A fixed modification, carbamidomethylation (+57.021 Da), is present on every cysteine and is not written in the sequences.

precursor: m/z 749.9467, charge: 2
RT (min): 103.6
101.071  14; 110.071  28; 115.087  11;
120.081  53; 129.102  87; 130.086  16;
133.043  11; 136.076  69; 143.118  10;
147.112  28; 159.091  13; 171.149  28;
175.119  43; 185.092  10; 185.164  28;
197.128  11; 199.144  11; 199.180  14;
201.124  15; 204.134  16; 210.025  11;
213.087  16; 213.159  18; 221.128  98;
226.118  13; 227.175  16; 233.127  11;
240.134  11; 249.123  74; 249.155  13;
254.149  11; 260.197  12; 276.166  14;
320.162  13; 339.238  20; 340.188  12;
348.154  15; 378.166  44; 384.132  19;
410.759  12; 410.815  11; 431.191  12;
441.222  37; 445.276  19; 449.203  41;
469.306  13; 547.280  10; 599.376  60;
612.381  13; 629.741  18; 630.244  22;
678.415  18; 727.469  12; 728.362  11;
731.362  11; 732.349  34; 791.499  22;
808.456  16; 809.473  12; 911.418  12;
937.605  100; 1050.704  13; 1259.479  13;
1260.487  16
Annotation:
y8	937.61
a2	221.13
y1-H2O	129.10
b2	249.12
y5	599.38
immonium F	120.08
b3	378.17
b4	449.20
y1	147.11
int PLK	339.24
int PLKPEL	678.42
y1-NH3	130.09
int FEA	348.15
y8++	469.31
y6	727.47
y2	260.20
int PEL	340.19
b4-H2O	431.19
Candidates, best first:
1. TFEALPLKPELLK (99%)
Modifications: none; Calculated monoisotopic mass: 1497.8807 Da; Cleavages seen: 8 of 12; Protein: RNA helicase (DPMN_128977, A0A9D4H1T6); Location: 105-117; Residues the ladder does not order: T1-F2, P6-L7, P9-L11

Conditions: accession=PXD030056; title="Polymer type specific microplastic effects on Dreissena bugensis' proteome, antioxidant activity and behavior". The origin of the sample is Dreissena rostriformis bugensis. Conditions of this sample: material: digestive gland. Enzyme used for proteolysis: trypsin. Acquired on Q Exactive HF-X.